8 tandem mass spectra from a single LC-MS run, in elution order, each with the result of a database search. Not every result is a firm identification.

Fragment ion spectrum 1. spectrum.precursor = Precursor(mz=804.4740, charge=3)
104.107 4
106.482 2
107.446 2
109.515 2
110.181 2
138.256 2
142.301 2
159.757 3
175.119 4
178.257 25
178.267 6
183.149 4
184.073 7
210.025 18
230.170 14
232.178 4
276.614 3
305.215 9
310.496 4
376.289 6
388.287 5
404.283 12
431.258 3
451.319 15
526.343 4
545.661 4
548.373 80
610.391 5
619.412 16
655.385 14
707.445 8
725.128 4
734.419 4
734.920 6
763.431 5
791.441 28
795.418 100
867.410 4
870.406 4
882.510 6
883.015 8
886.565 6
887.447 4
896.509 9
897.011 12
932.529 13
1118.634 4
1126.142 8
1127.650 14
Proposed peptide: [+304.2071]-VSK[+304.2071]QEEASGGPLAPK[+304.2071] as its M+1 isotope (near certain, 99%)
Mods: a TMTpro tag on the N-terminus, a TMTpro tag on K3 and a TMTpro tag on K15; Molecular formula: C88[13C]21H183N21[15N]6O32; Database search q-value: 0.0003; Protein match: Vasodilator-stimulated phosphoprotein (Vasp, P70460); Observed mass: 2410.400 Da (M+1 peak)
Annotated peaks: y1 451.319, y2 548.373, y3 619.412, y6 886.565, b1 404.283, b4 2+ 526.343, b6 2+ 655.385, b8 2+ 734.419, b10 2+ 791.441, b12 2+ 896.509, a1 376.289, whole tag 305.215, b8 2+ isotope 734.920, b12 2+ isotope 897.011

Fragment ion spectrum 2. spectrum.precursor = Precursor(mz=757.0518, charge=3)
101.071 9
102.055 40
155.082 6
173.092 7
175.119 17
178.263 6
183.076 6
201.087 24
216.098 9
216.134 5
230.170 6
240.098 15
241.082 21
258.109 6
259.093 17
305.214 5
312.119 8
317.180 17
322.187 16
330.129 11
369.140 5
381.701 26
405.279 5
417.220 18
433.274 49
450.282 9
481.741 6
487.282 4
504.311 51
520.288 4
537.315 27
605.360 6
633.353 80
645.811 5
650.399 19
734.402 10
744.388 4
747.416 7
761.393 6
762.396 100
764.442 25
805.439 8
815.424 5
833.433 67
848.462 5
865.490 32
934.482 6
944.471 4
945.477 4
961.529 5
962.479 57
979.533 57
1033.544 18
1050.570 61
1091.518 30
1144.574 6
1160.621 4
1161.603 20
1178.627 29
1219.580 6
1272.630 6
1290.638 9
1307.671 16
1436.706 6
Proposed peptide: [+304.2071]-QAEEAEEQSN[-17.0265]TNLSK[+304.2071] (long shot, 35%); alternatively [+304.2071]-QAEEAEEQSNTN[-17.0265]LSK[+304.2071] (long shot, 35%)
The site of the modification is ambiguous.
Observed mass: 2268.134 Da
Annotated peaks (best match): y7 1050.570, y8 1178.627, y9 1307.671, y10 1436.706, b1 433.274, b2 504.311, b3 633.353, b4 762.396, b5 833.433, b6 962.479, b7 1091.518, b8 1219.580, y7-NH3 1033.544, y8-H2O 1160.621, y8-NH3 1161.603, y9-NH3 1290.638, b2-NH3 487.282, b4-H2O 744.388, b5-H2O 815.424, b6-H2O 944.471, a1 405.279, a3 605.360, a4 734.402, a5 805.439, a6 934.482, internal AE-CO 173.092, internal AE-H2O 183.076, internal AE 201.087, internal QS 216.098, internal EQ-H2O 240.098, internal EE-H2O 241.082, internal EQ 258.109, internal EE 259.093, internal AEE-H2O 312.119, internal AEE 330.129, immonium Q 101.071, immonium E 102.055, whole tag 305.214, b6-H2O isotope 945.477

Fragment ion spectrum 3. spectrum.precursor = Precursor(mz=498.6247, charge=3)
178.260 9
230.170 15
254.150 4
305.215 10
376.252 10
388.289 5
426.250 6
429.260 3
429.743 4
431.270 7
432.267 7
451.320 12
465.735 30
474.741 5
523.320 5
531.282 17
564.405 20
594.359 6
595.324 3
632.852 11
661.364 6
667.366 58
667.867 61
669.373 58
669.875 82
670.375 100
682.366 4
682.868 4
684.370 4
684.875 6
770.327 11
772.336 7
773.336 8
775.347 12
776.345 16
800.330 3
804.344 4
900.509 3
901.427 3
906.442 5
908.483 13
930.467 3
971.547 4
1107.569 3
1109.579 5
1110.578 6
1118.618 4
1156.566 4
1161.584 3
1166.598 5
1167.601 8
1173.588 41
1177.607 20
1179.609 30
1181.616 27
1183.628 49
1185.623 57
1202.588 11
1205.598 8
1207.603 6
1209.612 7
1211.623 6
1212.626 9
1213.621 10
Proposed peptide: [+304.2071]-AFAAGADIK[+304.2071], carrying a sodium ion in place of a proton (+21.982 Da) at an undetermined site (toss-up, 40%)
Observed mass: 1492.852 Da
Annotated peaks: y1 451.320, y2 564.405, y6 900.509, y7 971.547, y8 1118.618, b1 376.252, b2 523.320, b3 594.359, b7 930.467, whole tag 305.215

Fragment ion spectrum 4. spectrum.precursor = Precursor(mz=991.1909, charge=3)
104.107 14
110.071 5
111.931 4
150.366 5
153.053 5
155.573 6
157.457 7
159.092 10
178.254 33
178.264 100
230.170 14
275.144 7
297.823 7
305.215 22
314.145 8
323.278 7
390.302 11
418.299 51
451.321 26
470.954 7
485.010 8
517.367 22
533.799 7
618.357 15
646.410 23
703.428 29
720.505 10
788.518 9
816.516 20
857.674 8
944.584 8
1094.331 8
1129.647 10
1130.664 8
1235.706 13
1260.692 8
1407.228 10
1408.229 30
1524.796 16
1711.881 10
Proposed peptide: [+304.2071]-LVEGLQGQMWSSDWAEELRK[+304.2071] as its M+1 isotope (near certain, 99%)
Mods: a TMTpro tag on the N-terminus and a TMTpro tag on K20; Molecular formula: C120[13C]14H210N30[15N]4O39S; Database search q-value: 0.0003; Protein match: 2-hydroxyacyl-CoA lyase 2 (Ilvbl, Q8BU33); Observed mass: 2970.551 Da (M+1 peak)
Annotated peaks: y1 451.321, y3 720.505, y7 1235.706, y7 2+ 618.357, y10 1524.796, b1 418.299, b2 517.367, b3 646.410, b4 703.428, b5 816.516, b8 1129.647, b9 1260.692, a1 390.302, a5 788.518, internal QGQ 314.145, immonium W 159.092, whole tag 305.215

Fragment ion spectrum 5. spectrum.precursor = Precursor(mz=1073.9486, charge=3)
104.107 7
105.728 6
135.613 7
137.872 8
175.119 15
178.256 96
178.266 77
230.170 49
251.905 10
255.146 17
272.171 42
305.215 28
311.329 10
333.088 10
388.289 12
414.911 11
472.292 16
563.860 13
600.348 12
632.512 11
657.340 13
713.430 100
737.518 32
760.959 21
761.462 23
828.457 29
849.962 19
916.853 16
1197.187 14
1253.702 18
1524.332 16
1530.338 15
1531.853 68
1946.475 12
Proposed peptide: [+304.2071]-K[+304.2071]LFEAEEQDLFK[+304.2071]DIQSLPR as its M+1 isotope (near certain, 99%)
Mods: a TMTpro tag on the N-terminus, a TMTpro tag on K1 and a TMTpro tag on K12; Molecular formula: C128[13C]21H239N29[15N]6O42; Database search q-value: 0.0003; Protein match: EH domain-containing protein 1 (Ehd1, Q9WVK4); Observed mass: 3218.824 Da (M+1 peak)
Annotated peaks: y1 175.119, y2 272.171, y4 472.292, y5 600.348, y6 713.430, y7 828.457, y10 2+ 760.959, b1 737.518, b4 2+ 563.860, b9 2+ 849.962, b13 2+ 1253.702, y2-NH3 255.146, whole tag 305.215, y10 2+ isotope 761.462

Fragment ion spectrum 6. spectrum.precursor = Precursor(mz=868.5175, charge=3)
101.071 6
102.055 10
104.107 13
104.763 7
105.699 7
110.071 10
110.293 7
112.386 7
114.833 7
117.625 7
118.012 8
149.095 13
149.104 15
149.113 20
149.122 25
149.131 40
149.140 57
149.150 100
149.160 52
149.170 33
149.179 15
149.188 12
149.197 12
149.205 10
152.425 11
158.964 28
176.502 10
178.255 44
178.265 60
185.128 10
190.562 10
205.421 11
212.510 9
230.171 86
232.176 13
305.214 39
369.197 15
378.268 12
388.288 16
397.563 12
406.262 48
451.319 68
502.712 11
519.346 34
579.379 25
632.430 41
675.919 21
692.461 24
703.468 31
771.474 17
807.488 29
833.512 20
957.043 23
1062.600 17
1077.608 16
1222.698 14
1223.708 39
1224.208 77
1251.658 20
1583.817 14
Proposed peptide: [+304.2071]-TILAETEGMLK[+304.2071]DLQK[+304.2071] as its M+1 isotope (near certain, 99%)
Mods: a TMTpro tag on the N-terminus, a TMTpro tag on K11 and a TMTpro tag on K15; Molecular formula: C97[13C]21H203N21[15N]6O34S; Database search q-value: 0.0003; Protein match: Ribosome-binding protein 1 (Rrbp1, Q99PL5); Observed mass: 2602.531 Da (M+1 peak)
Annotated peaks: y1 451.319, y2 579.379, y3 692.461, y4 807.488, b1 406.262, b2 519.346, b3 632.430, b4 703.468, b7 1062.600, a1 378.268, immonium Q 101.071, immonium E 102.055, whole tag 305.214

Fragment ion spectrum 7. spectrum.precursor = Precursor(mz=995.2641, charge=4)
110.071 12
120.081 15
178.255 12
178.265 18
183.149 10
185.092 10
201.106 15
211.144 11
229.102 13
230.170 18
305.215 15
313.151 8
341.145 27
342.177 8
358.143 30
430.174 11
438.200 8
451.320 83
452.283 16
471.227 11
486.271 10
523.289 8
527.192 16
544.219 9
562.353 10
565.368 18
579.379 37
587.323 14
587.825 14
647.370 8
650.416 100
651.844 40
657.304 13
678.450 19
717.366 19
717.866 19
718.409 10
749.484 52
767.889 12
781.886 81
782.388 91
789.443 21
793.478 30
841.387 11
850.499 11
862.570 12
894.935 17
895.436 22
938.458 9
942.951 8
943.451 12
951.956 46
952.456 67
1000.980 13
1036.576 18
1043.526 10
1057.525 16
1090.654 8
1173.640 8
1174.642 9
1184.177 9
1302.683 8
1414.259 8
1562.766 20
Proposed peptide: [+304.2071]-FILDGWHEMEPENPLFQPSPSMNNLVAQK[+304.2071] as its M+1 isotope (likely, 75%); alternatively [+304.2071]-FILDGWHEMEPEN[+0.9840]PLFQPSPSMNNLVAQK[+304.2071] (long shot, 10%)
Either deamidation, or the instrument picked a heavier isotope.
Protein match: Hydroxyacyl-coenzyme A dehydrogenase, mitochondrial (Hadh, Q61425); Observed mass: 3977.027 Da (M+1 peak)
Annotated peaks (best match): y1 451.320, y2 579.379, y3 650.416, y4 749.484, y5 862.570, y7 1090.654, b1 452.283, b2 565.368, b3 678.450, b4 793.478, b5 850.499, b6 1036.576, b7 1173.640, b7 2+ 587.323, b8 1302.683, b8 2+ 651.844, b9 2+ 717.366, b10 1562.766, b10 2+ 781.886, b12 2+ 894.935, b13 2+ 951.956, y2-NH3 562.353, b13-H2O 2+ 942.951, b13-NH3 2+ 943.451, internal PL-CO 183.149, internal PS 185.092, internal PL 211.144, internal QPS 313.151, internal PEN 341.145, internal NNL 342.177, internal MEP 358.143, internal PSMN 430.174, internal PENP 438.200, internal PLFQ 486.271, internal HEME 527.192, internal PSMNN 544.219, internal PSMNNL 657.304, immonium H 110.071, immonium F 120.081, whole tag 305.215, b7 2+ isotope 587.825, b9 2+ isotope 717.866, b10 2+ isotope 782.388, b12 2+ isotope 895.436, b13 2+ isotope 952.456, b7 isotope 1174.642

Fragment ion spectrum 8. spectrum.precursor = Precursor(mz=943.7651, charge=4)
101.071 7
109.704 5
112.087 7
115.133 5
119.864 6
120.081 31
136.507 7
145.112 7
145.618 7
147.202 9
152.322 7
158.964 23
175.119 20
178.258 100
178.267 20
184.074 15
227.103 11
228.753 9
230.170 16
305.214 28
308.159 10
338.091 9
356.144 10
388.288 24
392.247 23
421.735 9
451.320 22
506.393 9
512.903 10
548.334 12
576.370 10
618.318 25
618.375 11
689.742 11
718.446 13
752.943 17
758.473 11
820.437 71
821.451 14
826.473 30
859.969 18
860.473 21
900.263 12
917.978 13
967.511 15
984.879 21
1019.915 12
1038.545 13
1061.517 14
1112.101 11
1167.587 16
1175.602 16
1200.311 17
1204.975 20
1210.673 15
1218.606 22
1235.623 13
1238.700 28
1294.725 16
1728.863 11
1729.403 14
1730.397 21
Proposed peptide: [+304.2071]-SLAEDFAEQPIK[+304.2071]DAVITVPAFFNQAERR as its M+1 isotope (very likely, 85%)
Mods: a TMTpro tag on the N-terminus and a TMTpro tag on K12; Molecular formula: C158[13C]14H270N40[15N]4O50; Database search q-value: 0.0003; Protein match: Hypoxia up-regulated protein 1 (Hyou1, Q9JKR6); Observed mass: 3771.031 Da (M+1 peak)
Annotated peaks: y1 175.119, y10 1235.623, y10 2+ 618.318, y15 2+ 859.969, y19 2+ 1238.700, b1 392.247, b3 576.370, b5 820.437, b6 967.511, b7 1038.545, b8 1167.587, b15 2+ 1112.101, y10-NH3 1218.606, b17-NH3 2+ 1210.673, internal K[+304.2071]DAV 718.446, internal PIK[+304.2071]D 758.473, immonium Q 101.071, immonium R-NH3 112.087, immonium F 120.081, whole tag 305.214, y15 2+ isotope 860.473

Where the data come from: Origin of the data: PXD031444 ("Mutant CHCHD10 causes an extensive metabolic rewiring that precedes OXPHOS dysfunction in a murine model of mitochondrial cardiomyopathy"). Sample origin: Mus musculus. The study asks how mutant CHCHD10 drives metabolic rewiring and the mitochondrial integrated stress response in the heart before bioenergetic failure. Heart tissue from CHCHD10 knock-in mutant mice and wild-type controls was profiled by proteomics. The sample: material: heart. The sample was digested using trypsin. Setup: Orbitrap Fusion Lumos, HCD.